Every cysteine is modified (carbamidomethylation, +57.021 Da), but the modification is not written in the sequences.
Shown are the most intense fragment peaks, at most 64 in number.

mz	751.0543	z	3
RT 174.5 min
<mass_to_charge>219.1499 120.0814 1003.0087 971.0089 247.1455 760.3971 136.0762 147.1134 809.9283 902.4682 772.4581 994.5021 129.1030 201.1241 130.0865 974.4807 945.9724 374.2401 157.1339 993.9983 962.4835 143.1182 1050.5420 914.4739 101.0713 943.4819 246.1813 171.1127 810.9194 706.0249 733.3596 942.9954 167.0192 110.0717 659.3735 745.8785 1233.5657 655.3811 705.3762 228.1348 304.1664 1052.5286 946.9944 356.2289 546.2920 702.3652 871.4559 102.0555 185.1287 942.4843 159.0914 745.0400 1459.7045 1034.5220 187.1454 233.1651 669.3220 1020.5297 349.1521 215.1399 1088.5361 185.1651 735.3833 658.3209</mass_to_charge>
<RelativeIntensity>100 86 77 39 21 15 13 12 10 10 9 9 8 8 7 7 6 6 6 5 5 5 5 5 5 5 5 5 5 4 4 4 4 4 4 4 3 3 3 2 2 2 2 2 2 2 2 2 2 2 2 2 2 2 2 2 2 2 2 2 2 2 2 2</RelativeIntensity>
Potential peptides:
1. FVGGSGQVSERIM[+15.9949]DLLGDQVK (high)
Modified residues: oxidation on M13
Elemental formula: C96H159N27O33S
Calculated mass: 2250.1314 Da
Precursor error: +4.3 ppm
Cleavages seen: 13 of 20
Taxon: Homo sapiens
Residues whose order the peaks leave open: G4-S5, G6-Q7, S9-I12, M13-D14, G17-D18
Peak assignments: imm(Q) at 101.0713 | imm(E) at 102.0555 | imm(F) at 120.0814 | y1-H2O at 129.1030 | y1-NH3 at 130.0865 | int(LG-CO) at 143.1182 | y1 at 147.1134 | int(LG) at 171.1127 | a2 at 219.1499 | int(QV) at 228.1348 | y2 at 246.1813 | b2 at 247.1455 | b3 at 304.1664 | y3-H2O at 356.2289 | y3 at 374.2401 | y5 at 546.2920 | y6 at 659.3735 | precursor-H2O(3+) at 745.0400 | y13(2+) at 760.3971 | y7 at 772.4581 | y14(2+) at 809.9283 | y16(2+) at 902.4682 | y19-CH4SO(2+) at 971.0089 | y19-H2O(2+) at 993.9983 | y19-NH3(2+) at 994.5021 | y19(2+) at 1003.0087 | y9 at 1034.5220 | y20(2+) at 1052.5286

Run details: The analysed material came from Homo sapiens. Conditions of this sample: material: colorectal tissue, microdissected cells (FFPE); clinical group: normal mucosa. Enzyme used for proteolysis: trypsin. Ion dissociation was performed by HCD.